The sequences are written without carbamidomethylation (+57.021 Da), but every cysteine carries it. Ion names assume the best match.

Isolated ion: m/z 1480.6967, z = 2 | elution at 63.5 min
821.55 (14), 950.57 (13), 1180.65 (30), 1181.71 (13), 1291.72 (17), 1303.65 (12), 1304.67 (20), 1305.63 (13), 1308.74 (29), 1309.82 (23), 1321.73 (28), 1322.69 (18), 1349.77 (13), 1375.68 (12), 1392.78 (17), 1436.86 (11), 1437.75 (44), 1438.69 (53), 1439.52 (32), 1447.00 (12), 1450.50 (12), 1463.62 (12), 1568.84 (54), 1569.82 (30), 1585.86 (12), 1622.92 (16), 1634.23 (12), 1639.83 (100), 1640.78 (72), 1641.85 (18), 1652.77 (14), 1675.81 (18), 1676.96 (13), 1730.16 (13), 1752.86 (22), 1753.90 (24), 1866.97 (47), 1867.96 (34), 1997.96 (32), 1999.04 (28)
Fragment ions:
- 821.55: y7
- 950.57: y8 +E
- 1180.65: y10 +TE
- 1308.74: y11 +Q
- 1437.75: y12 +E
- 1568.84: y13 +M
- 1639.83: y14 +A
- 1752.86: y15 +I
- 1866.97: y16 +N
- 1997.96: y17 +M
- 1321.73: b12
- 1392.78: b13 +A
- 1652.77: b15 +ME
- 1291.72: y11-NH3
- 1303.65: b12-H2O
- 1304.67: b12-NH3
- 1375.68: b13-NH3
- 1181.71: y10 isotope
- 1305.63: b12-NH3 isotope
- 1309.82: y11 isotope
- 1322.69: b12 isotope
- 1569.82: y13 isotope
- 1640.78: y14 isotope
- 1753.90: y15 isotope
- 1867.96: y16 isotope
- 1999.04: y17 isotope
Peptide candidates: {"GILACLDGYMNIAMEQTEEYVNGQLK": "90%"}
Mods: only the fixed ones; Monoisotopic mass: 2959.3766 Da; Precursor mass error: +0.8 ppm; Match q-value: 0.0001; From protein: Sm domain-containing protein (CHLRE_03g151750v5, A8J2L7); Position in protein: 40-65; Observed mass: 2959.379 Da

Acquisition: The sample originates from Chlamydomonas reinhardtii. Recorded for this sample: run type: fraction series; material: whole cells; fraction: 50. The proteins underwent trypsin digestion. Ions fragmented via CID. Fragment masses are of low resolution, good to about 0.5 m/z.